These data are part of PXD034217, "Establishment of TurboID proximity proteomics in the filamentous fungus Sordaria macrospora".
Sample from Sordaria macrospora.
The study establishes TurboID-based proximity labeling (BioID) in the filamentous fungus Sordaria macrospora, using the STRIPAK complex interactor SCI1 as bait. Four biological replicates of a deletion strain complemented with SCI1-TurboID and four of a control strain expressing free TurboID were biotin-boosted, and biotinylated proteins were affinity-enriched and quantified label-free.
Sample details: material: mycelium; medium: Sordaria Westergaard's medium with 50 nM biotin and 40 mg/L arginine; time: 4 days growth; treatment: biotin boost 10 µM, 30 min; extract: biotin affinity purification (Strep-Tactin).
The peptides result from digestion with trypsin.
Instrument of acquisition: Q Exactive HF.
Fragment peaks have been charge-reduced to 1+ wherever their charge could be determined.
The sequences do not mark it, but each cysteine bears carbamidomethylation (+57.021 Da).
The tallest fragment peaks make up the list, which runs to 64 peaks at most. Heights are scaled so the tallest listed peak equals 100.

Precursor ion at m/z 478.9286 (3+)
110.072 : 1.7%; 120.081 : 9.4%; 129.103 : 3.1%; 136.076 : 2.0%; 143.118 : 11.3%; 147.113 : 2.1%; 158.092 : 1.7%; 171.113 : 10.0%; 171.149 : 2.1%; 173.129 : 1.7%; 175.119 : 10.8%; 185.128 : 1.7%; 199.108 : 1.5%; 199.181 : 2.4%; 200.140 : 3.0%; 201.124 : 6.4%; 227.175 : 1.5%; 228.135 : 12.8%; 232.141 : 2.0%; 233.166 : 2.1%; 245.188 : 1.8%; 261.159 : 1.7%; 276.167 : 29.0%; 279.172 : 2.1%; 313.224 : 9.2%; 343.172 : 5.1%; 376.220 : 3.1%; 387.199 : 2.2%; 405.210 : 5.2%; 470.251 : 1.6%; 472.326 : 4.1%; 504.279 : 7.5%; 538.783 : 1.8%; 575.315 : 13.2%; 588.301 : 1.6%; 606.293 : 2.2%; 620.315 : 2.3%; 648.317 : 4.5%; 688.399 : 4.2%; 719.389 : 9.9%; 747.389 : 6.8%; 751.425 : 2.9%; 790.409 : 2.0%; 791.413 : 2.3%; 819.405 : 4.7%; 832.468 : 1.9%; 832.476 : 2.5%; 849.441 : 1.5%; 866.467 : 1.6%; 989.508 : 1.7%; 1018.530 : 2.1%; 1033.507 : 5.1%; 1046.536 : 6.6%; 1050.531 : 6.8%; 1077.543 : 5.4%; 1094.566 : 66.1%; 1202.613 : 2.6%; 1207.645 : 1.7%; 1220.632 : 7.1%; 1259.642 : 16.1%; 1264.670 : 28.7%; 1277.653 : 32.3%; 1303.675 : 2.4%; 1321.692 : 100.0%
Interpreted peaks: no ion series assigned
Candidates: not identified